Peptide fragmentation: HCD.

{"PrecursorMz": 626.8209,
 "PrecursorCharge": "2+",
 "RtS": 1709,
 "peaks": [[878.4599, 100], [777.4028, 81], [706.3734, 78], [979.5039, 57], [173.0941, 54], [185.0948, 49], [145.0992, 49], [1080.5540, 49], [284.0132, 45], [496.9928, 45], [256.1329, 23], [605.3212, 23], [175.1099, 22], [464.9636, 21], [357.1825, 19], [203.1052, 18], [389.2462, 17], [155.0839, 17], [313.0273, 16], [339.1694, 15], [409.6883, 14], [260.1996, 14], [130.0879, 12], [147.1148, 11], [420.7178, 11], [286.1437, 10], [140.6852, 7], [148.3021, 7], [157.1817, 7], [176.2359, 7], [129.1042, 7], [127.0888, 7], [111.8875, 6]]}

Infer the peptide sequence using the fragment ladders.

With m/z 626.8209 and charge 2+, the precursor has a neutral mass of 1251.627 Da.

We read the y series from the C-terminus, starting from water plus a proton (19.018):
y1 147.1148: +128.0970 = K
y2 260.1996: +113.0848 = L/I
y3 389.2462: +129.0466 = E
y5 605.3212: +216.0750 = a gap that could be D + T, or E + S
y6 706.3734: +101.0522 = T
y7 777.4028: +71.0294 = A
y8 878.4599: +101.0571 = T
y9 979.5039: +101.0440 = T
y10 1080.5540: +101.0501 = T
Subtracting the last y ion from MH+: 172.08 = a gap that could be A + T

Combined: <172.08>TTTAT<216.0750>ELK. These steps give only the mass of each gap. Any L could be I.

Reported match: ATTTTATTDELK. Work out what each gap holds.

172.08: AT, 172.085 by calculation
216.0750: TD, 216.075 by calculation
Its calculated mass is 1251.619 Da, and the precursor gives 1251.627.

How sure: 0.99
Fragment annotation:
878.4599 y8
777.4028 y7
706.3734 y6
979.5039 y9
173.0941 b2
185.0948 int TT-H2O
145.0992 a2
1080.5540 y10
256.1329 b3-H2O
605.3212 y5
175.1099 int TT-CO
357.1825 b4-H2O
203.1052 int TT
389.2462 y3
155.0839 b2-H2O
260.1996 y2
130.0879 y1-NH3
147.1148 y1
129.1042 y1-H2O